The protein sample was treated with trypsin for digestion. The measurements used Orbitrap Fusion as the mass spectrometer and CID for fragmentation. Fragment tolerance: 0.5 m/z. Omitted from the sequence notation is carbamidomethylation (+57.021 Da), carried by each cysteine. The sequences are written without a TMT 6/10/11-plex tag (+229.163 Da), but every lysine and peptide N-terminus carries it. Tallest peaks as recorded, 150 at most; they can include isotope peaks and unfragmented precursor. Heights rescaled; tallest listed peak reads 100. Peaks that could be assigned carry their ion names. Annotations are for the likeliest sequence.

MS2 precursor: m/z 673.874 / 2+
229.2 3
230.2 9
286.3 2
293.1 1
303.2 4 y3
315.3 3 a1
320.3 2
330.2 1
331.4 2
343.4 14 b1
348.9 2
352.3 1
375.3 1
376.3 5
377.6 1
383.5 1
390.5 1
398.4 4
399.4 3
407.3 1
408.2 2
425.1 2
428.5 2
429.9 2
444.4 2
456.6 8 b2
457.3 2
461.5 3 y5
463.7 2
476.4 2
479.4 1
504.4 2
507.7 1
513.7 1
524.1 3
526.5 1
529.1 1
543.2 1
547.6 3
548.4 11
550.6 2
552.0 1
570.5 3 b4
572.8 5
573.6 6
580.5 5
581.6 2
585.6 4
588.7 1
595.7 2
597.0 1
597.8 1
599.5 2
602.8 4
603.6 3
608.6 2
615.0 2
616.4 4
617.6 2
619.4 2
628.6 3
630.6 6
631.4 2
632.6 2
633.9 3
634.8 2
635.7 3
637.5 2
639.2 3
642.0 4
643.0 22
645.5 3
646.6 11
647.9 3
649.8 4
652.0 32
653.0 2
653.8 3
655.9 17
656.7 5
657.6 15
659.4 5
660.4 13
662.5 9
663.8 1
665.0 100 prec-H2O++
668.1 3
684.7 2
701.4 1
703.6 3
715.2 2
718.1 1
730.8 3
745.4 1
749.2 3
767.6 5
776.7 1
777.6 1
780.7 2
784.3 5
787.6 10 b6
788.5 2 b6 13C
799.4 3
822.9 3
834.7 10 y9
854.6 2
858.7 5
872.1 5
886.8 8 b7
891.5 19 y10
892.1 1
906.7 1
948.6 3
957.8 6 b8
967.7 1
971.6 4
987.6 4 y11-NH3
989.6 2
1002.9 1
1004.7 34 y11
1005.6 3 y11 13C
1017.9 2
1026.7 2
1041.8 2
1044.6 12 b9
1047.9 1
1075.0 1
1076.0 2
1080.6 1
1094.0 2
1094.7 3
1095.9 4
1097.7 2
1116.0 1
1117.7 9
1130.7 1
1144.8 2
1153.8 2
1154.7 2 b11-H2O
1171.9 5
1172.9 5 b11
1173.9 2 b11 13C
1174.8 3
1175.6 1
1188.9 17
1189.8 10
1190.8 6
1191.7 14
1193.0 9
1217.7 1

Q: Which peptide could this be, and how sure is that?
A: LLGGCGVASAGR - confident

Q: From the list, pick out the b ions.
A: b1, b2, b4, b6, b7, b8, b9 and b11.

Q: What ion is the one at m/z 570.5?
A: That's b4 at m/z 570.5, in other words the first 4 residues (LLGG), charge 1+.